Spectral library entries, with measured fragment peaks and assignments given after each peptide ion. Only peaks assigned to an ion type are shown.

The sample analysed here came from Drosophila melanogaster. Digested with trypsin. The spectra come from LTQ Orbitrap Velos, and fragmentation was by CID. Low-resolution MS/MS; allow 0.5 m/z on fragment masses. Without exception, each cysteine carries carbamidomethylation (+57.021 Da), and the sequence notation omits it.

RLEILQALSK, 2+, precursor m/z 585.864
216.24; 10 <y_2-H2O>
234.21; 30 <y_2>
347.40; 12 <y_3>
377.49; 12 <b_6²⁺>
399.32; 14 <b_3>
412.90; 24 <b_7²⁺>
418.38; 12 <y_4>
512.41; 40 <b_4>
513.35; 10 <b_4 iso1>
625.48; 46 <b_5>
626.51; 10 <b_5 iso1>
753.51; 65 <b_6>
772.56; 13 <y_7>
796.56; 24 <a_7>
824.51; 94 <b_7>
825.48; 35 <b_7 iso1>
909.64; 23 <a_8>
937.50; 100 <b_8>
938.57; 44 <b_8 iso1>
1024.57; 50 <b_9>
1025.53; 24 <b_9 iso1>
Confidence in the match: 99%

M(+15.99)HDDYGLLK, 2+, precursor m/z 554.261
258.25; 15 <b_4²⁺>
260.24; 12 <y_2>
285.20; 15 <b_2>
480.94; 44 <y_8²⁺>
593.34; 45 <y_5>
708.35; 26 <y_6>
823.45; 100 <y_7>
824.42; 28 <y_7 iso1>
848.32; 38 <b_7>
960.44; 16 <y_8>
961.38; 30 <b_8>
Confidence in the match: 99%